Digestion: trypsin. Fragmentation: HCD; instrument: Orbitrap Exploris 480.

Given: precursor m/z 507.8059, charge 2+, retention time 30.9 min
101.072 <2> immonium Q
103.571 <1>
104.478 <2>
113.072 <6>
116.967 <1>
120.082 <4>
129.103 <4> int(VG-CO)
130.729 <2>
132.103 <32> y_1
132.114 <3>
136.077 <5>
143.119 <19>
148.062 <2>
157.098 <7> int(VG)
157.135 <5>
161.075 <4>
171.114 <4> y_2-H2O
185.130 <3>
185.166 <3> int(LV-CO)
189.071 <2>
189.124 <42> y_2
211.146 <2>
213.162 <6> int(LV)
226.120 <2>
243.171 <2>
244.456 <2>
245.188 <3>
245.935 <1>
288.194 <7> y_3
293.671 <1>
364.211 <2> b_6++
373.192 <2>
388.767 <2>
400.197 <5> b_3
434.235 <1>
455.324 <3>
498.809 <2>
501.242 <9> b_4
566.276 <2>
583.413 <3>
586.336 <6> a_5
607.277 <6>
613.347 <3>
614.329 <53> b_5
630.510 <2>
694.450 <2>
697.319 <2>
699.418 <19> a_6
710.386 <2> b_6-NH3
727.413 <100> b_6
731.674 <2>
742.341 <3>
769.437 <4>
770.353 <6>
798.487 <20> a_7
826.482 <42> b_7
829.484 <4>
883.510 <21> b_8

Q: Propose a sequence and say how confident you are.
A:
1. RQDTILVGL (confidence 0.99)

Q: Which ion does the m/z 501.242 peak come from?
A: m/z 501.242 is b_4: the first 4 residues (RQDT), charge 1+.

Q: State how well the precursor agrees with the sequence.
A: m/z (calc) = 507.8007; error = +10.1 ppm.

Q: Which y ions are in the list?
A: y1, y2 and y3.